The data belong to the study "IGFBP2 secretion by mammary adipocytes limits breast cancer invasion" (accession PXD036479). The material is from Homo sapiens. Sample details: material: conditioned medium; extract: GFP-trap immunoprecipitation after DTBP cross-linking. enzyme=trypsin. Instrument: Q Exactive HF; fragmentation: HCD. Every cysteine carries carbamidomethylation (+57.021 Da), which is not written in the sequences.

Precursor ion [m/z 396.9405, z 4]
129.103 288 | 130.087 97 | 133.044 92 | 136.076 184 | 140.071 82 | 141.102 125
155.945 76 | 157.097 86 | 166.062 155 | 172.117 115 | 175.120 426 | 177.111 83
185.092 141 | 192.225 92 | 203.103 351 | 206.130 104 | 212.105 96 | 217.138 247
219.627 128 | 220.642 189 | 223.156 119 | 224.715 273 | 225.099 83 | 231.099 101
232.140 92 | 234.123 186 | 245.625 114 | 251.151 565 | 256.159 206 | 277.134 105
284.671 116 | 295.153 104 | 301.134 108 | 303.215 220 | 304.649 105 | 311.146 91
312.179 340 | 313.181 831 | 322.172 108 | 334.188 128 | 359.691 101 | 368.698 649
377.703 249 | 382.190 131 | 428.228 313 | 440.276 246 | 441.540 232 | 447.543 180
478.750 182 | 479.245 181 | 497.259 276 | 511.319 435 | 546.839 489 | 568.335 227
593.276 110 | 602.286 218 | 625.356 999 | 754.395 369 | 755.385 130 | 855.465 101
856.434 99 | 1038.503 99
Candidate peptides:
#1 MLHACTSEGSAHRK (very likely)
Theoretical neutral mass: 1583.7297 Da | Precursor mass error: +2.0 ppm | Matched intensity: 20% | Observed mass: 1583.733 Da | Order not fixed by the main ion series: M1-L2, A4-S10, R13-K14
Peak annotations:
511.319 y4
129.103 y1-H2O
217.138 a2
440.276 y3
303.215 y2
602.286 y11++
256.159 y4++
220.642 y3++
447.543 y12+++
382.190 b3
593.276 y11-H2O++
130.087 y1-NH3
133.044 C(cam) immonium